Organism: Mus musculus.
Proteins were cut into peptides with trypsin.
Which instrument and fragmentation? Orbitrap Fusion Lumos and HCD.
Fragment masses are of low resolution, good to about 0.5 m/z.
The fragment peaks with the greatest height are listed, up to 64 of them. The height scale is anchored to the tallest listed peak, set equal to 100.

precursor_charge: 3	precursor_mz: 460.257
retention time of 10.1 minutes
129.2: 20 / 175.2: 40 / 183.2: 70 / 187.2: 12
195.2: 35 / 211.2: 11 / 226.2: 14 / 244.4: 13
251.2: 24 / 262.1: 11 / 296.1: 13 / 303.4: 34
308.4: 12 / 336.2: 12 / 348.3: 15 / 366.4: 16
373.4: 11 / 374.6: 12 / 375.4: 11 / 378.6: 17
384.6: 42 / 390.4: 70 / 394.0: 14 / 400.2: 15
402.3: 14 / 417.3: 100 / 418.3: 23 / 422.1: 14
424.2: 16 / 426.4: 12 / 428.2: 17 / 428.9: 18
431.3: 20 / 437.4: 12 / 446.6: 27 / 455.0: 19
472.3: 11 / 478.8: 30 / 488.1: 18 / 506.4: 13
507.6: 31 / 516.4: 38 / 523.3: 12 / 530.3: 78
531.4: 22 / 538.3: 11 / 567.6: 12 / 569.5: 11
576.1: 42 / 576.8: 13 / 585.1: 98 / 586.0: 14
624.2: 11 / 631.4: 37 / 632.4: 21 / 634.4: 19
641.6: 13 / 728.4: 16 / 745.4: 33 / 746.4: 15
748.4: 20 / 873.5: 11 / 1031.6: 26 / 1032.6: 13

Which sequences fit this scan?
PLHGTQNTINKR
Confidence in the match: high, 99%
Also possible: none

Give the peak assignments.
y1 (175.2), a2 (183.2), b2 (211.2), y2 (303.4), b3 (348.3), y6(2+) (373.4), y10(3+) (390.4), y3-NH3 (400.2), y3 (417.3), y3 M+1 (418.3), y7(2+) (437.4), y8(2+) (488.1), b5 (506.4), y9(2+) (516.4), y4 (530.3), y4 M+1 (531.4), y10(2+) (585.1), y5 (631.4), b6 (634.4), y11(2+) (641.6), y6-NH3 (728.4), y6 (745.4), y6 M+1 (746.4), b7 (748.4), y7 (873.5), y9 (1031.6), y9 M+1 (1032.6)